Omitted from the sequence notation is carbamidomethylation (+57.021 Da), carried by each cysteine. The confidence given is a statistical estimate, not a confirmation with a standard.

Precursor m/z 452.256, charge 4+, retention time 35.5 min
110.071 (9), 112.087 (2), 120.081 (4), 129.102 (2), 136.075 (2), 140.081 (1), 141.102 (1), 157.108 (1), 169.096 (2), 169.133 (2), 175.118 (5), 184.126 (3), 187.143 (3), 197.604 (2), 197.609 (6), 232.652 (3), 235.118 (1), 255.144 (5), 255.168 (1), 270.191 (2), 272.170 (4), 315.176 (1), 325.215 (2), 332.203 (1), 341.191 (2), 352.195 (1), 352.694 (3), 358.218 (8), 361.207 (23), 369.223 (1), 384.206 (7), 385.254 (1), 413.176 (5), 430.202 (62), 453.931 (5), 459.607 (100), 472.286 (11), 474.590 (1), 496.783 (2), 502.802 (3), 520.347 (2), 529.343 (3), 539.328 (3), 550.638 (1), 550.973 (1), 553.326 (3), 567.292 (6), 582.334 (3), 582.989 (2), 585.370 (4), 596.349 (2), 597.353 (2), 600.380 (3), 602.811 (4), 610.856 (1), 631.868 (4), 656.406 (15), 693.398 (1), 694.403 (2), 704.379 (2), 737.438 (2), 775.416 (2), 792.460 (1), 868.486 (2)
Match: RASDPVRRPDALSLPR - confident, 99%
Calculated mass: 1805.0020 Da | Share of listed intensity explained: 66% | Protein match: Zinc finger protein GLI2 (GLI2, P10070) | Protein positions: 968-983 | Species: Homo sapiens | Residues whose order the peaks leave open: A2-S3, P5-R8, P9-D10
Identified fragments: 112.087 [immonium R-NH3], 157.108 [y1-H2O], 175.118 [y1], 255.144 [y2-NH3], 272.170 [y2], 315.176 [b3], 384.206 [b10^3], 385.254 [y3], 413.176 [b4-NH3], 430.202 [b4], 459.607 [y12^3], 472.286 [y4], 474.590 [b13^3], 550.638 [y15^3], 550.973 [y15^3+i], 567.292 [b10-NH3^2], 582.334 [y10-NH3^2], 585.370 [y5], 602.811 [b11-NH3^2], 631.868 [y11-NH3^2], 656.406 [y6], 868.486 [y8]

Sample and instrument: The sample was prepared from Homo sapiens. Recorded for this sample: strain: HEK293; material: cells; method: SILAC labelling; fraction: 04. Digestion was done with trypsin. The fragments were produced by HCD.